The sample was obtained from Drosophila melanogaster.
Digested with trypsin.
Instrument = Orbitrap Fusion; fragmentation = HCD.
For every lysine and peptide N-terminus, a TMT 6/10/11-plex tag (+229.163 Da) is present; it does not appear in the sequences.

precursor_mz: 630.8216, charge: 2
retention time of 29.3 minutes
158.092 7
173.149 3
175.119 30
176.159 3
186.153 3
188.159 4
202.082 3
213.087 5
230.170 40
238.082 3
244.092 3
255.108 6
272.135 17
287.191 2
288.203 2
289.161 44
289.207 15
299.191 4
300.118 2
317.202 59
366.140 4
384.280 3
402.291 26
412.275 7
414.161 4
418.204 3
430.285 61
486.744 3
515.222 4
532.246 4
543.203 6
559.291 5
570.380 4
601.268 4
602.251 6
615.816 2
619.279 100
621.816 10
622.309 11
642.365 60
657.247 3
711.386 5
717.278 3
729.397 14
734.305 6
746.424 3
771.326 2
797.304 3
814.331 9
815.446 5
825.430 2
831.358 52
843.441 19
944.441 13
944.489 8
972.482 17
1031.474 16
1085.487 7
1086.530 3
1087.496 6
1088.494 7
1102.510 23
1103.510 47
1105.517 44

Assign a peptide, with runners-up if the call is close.
#1 SLPDSNENR (prob. 99%)

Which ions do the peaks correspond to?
[(619.279, "y5"), (430.285, "b2"), (642.365, "b4"), (317.202, "b1"), (831.358, "y7"), (289.161, "y2"), (230.170, "whole tag"), (175.119, "y1"), (402.291, "a2"), (843.441, "b6"), (272.135, "y2-NH3"), (972.482, "b7"), (289.207, "a1"), (729.397, "b5"), (944.441, "y8"), (622.309, "p-NH3++"), (621.816, "p-H2O++"), (814.331, "y7-NH3"), (944.489, "a7"), (412.275, "b2-H2O"), (158.092, "y1-NH3"), (734.305, "y6"), (602.251, "y5-NH3"), (543.203, "internal-PDSNE"), (815.446, "a6"), (213.087, "internal-PD"), (711.386, "b5-H2O"), (414.161, "internal-PDSN"), (515.222, "y4-NH3"), (601.268, "y5-H2O"), (532.246, "y4"), (418.204, "y3"), (717.278, "y6-NH3"), (1086.530, "b8"), (244.092, "internal-NE"), (657.247, "internal-PDSNEN"), (202.082, "internal-SN"), (825.430, "b6-H2O"), (300.118, "internal-PDS")]

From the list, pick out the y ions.
y1, y2, y3, y4, y5, y6, y7 and y8.

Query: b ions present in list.
b1, b2, b4, b5, b6, b7 and b8.

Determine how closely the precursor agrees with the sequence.
A theoretical m/z of 630.8227 puts the error at -1.8 ppm.